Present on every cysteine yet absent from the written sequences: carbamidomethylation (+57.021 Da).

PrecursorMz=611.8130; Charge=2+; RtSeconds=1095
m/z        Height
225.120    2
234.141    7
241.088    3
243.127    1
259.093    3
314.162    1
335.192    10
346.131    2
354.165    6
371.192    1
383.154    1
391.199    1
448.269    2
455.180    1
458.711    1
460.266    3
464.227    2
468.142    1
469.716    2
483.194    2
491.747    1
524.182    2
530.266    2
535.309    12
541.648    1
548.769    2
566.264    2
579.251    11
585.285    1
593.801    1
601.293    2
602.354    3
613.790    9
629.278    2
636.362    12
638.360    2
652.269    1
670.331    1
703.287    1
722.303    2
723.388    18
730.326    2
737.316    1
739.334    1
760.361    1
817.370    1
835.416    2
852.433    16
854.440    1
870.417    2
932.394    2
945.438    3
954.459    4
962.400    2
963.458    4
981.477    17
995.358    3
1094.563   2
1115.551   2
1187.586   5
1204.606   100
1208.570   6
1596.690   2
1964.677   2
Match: QLEESTSLTSK, high, 99%
Modified residues: none
Theoretical neutral mass: 1221.6089 Da
Precursor mass error: +2.1 ppm
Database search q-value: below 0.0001
Order not shown by the fragments: S10-K11
Fragment assignments:
225.120 b2-NH3
234.141 y2
335.192 y3
354.165 b3-NH3
371.192 b3
448.269 y4
535.309 y5
636.362 y6
723.388 y7
835.416 y8-NH3
852.433 y8
870.417 b8-H2O
963.458 y9-H2O
981.477 y9
1094.563 y10

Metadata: The biological source of the sample is Flavobacterium johnsoniae. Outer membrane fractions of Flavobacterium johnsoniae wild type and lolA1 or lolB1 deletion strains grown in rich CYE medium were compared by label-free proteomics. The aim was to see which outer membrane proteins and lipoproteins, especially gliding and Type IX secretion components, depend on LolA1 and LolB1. The digestion used trypsin. Analysis was carried out on timsTOF Pro.